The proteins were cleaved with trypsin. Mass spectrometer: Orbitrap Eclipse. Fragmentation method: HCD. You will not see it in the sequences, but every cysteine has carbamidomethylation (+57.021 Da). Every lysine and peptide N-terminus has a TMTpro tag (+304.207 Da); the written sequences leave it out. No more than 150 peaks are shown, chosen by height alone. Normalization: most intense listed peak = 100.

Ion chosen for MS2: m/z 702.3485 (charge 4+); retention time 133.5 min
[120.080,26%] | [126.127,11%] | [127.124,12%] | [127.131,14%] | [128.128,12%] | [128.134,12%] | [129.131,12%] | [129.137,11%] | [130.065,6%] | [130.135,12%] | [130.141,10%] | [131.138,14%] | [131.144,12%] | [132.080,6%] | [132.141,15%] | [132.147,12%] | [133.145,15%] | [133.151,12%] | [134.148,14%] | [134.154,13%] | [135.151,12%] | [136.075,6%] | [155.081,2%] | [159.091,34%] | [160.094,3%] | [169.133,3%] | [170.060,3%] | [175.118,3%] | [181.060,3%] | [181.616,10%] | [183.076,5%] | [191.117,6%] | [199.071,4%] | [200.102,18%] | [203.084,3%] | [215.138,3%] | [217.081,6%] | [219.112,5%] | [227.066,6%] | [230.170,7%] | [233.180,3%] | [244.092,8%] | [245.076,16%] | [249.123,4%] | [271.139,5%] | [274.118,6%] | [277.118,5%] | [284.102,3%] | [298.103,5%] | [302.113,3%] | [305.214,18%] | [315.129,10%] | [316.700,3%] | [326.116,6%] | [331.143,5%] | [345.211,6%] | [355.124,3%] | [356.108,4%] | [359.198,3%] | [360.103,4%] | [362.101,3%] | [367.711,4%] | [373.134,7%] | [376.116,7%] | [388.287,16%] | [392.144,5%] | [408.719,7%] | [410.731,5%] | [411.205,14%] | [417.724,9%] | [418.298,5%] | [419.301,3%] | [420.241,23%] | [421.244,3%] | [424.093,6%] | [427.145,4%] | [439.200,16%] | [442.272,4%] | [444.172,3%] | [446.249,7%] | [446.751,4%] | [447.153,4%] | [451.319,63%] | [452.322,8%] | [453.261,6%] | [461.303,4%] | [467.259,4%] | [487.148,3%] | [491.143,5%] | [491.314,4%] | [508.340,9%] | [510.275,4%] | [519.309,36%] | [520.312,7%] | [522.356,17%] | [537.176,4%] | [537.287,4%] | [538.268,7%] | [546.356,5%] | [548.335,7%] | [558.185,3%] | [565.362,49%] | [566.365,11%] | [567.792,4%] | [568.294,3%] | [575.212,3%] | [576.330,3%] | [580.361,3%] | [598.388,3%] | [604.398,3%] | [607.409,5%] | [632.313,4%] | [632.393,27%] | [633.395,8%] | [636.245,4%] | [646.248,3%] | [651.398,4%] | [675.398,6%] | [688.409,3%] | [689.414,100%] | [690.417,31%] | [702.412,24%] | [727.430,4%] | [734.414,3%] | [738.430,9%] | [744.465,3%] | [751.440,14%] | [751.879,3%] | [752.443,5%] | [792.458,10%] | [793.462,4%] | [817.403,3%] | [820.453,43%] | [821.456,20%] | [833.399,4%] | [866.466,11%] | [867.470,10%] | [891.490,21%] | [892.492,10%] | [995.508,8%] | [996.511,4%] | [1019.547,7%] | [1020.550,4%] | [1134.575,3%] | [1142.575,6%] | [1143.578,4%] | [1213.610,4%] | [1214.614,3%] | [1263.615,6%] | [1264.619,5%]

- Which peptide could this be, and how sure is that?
    DVLGMAQDEMAQAFEDWNK	99%

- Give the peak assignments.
  120.080 immonium F | 126.127 reporter ion | 127.124 reporter ion | 127.131 reporter ion | 128.128 reporter ion | 128.134 reporter ion | 129.131 reporter ion | 129.137 reporter ion | 130.135 reporter ion | 130.141 reporter ion | 131.138 reporter ion | 131.144 reporter ion | 132.141 reporter ion | 132.147 reporter ion | 133.145 reporter ion | 133.151 reporter ion | 134.148 reporter ion | 134.154 reporter ion | 135.151 reporter ion | 159.091 immonium W | 160.094 immonium W isotope | 191.117 int. AF-CO | 200.102 int. AQ | 203.084 int. MA | 217.081 int. DE-CO | 219.112 int. AF | 227.066 int. DE-H2O | 244.092 int. QD | 245.076 int. DE | 249.123 int. FE-CO | 271.139 int. AQA | 274.118 int. DW-CO | 277.118 int. FE | 302.113 int. DW | 305.214 cleaved tag | 315.129 int. AQD | 331.143 int. MAQ | 355.124 int. QDE-H2O | 367.711 y3-NH3++ | 373.134 int. QDE | 376.116 int. DEM | 392.144 int. FED | 420.241 b1 | 421.244 b1 isotope | 444.172 int. AQDE | 447.153 int. DEMA | 451.319 y1 | 452.322 y1 isotope | 491.314 a2 | 519.309 b2 | 520.312 b2 isotope | 548.335 y2-NH3 | 565.362 y2 | 566.365 y2 isotope | 604.398 a3 | 632.393 b3 | 633.395 b3 isotope | 689.414 b4 | 690.417 b4 isotope | 734.414 y3-NH3 | 751.440 y3 | 752.443 y3 isotope | 792.458 a5 | 793.462 a5 isotope | 820.453 b5 | 821.456 b5 isotope | 866.466 y4 | 867.470 y4 isotope | 891.490 b6 | 892.492 b6 isotope | 995.508 y5 | 996.511 y5 isotope | 1019.547 b7 | 1020.550 b7 isotope | 1134.575 b8 | 1142.575 y6 | 1143.578 y6 isotope | 1213.610 y7 | 1214.614 y7 isotope | 1263.615 b9 | 1264.619 b9 isotope

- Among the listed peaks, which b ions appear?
  b1, b2, b3, b4, b5, b6, b7, b8 and b9.

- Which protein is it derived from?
  6-phosphogluconate dehydrogenase, decarboxylating (PGD, P52209), residues 207 to 225.

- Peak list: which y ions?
  y1, y2, y3, y4, y5, y6 and y7.

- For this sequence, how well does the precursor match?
  A theoretical m/z of 702.3473 puts the error at +1.8 ppm.